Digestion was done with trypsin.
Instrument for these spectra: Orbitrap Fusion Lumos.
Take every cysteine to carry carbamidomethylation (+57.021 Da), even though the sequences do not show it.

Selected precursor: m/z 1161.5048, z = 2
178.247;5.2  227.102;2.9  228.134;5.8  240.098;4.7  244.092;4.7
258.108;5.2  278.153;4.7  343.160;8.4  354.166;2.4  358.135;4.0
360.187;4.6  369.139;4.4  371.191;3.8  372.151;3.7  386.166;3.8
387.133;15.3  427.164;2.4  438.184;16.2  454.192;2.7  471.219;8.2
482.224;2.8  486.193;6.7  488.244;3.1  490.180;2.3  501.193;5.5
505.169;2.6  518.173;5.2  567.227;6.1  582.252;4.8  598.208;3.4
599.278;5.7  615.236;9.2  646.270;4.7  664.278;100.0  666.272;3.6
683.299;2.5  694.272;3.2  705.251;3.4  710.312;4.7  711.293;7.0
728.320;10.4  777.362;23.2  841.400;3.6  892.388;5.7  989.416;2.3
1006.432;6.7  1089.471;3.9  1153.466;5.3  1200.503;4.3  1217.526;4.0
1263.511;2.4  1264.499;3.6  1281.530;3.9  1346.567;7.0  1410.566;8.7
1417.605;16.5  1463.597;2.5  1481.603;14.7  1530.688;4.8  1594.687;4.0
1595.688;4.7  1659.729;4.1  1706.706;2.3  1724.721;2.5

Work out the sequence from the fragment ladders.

The precursor ion (m/z 1161.5048, charge 2+) has a neutral mass of 2320.995 Da.

y ladder, starting at 19.018 for water plus a proton, read from the C-terminus:
y2 278.153: +259.135 = a gap that could be K + M
y3 438.184: +160.031 = C(+57.02)
y4 567.227: +129.043 = E
y5 664.278: +97.051 = P
y6 777.362: +113.084 = L/I
y7 892.388: +115.026 = D
y8 1006.432: +114.044 = N
y9 1153.466: +147.034 = M(+15.99)
y10 1281.530: +128.064 = Q
y11 1410.566: +129.036 = E
y12 1481.603: +71.037 = A
y13 1594.687: +113.084 = L/I
Step from the final y ion to the whole peptide (MH+): 727.32 = an unresolved gap

Start at 1.007 (a proton) and follow the b series from the N-terminus:
b2 228.134: +227.127 = a gap that could be A + R, or L/I + N, or Q + V
b3 343.160: +115.026 = D
b4 471.219: +128.059 = Q
b5 599.278: +128.059 = Q
b6 728.320: +129.042 = E
b7 841.400: +113.080 = L/I

Combined: [227.127 Da]DQQELAEQM(ox)NDLPEC[259.135 Da]. These steps give only the mass of each gap. I and L are not distinguished.

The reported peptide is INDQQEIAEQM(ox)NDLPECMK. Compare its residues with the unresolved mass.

IN accounts for the 227.127 gap (calc. 227.127).
MK accounts for the 259.135 gap (calc. 259.135).
Peptide mass: 2320.997 Da (calculated).

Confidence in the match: 0.99
Fragment assignments: 227.102 internal-PE, 228.134 b2, 240.098 internal-QE-H2O, 244.092 internal-DQ, 258.108 internal-QE, 278.153 y2, 343.160 b3, 358.135 internal-NDQ, 371.191 internal-QEI, 372.151 internal-DQQ, 386.166 internal-QQE, 387.133 internal-PEC, 438.184 y3, 454.192 b4-NH3, 471.219 b4, 486.193 internal-NDQQ, 501.193 internal-DQQE, 505.169 internal-QM(ox)ND, 518.173 internal-PECM, 567.227 y4, 582.252 b5-NH3, 599.278 b5, 646.270 y5-H2O, 664.278 y5, 710.312 b6-H2O, 711.293 b6-NH3, 728.320 b6, 777.362 y6, 841.400 b7, 892.388 y7, 1006.432 y8, 1089.471 y9-CH4SO, 1153.466 y9, 1217.526 y10-CH4SO, 1263.511 y10-H2O, 1264.499 y10-NH3, 1281.530 y10, 1346.567 y11-CH4SO, 1410.566 y11, 1417.605 y12-CH4SO, 1463.597 y12-H2O, 1481.603 y12, 1530.688 y13-CH4SO, 1594.687 y13, 1595.688 y13 iso1, 1659.729 y14-CH4SO, 1706.706 y14-NH3